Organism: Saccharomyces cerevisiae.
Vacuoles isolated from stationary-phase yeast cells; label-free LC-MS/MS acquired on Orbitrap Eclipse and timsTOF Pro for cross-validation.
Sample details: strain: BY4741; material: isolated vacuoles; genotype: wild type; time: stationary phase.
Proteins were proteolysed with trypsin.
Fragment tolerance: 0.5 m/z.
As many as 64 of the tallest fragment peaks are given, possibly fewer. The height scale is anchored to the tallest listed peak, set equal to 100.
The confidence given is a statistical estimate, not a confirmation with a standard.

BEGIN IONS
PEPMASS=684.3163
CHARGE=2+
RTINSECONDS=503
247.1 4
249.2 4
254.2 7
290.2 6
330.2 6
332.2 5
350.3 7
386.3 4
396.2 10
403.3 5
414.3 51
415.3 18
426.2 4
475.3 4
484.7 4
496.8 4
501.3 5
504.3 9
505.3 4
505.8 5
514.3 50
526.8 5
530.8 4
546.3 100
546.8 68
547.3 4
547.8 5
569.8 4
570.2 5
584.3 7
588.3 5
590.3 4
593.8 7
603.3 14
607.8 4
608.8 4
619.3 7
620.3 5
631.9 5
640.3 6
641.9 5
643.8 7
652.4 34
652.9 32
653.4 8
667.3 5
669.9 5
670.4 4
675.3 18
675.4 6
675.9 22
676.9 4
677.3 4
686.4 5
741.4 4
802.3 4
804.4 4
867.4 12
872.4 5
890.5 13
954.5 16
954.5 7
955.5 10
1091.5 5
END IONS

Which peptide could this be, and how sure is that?
YIHSTM(ox)DTLDR
Match confidence: 0.99

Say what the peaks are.
546.3 → y9^2
414.3 → b3
675.3 → prec-18^2
415.3 → b3 13C
954.5 → y8
867.4 → y7
396.2 → b3-18
504.3 → y4
584.3 → b5-18
619.3 → y5
290.2 → y2
501.3 → b4
1091.5 → y9
403.3 → y3
249.2 → a2
505.3 → y4 13C

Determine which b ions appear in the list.
b3 and b4.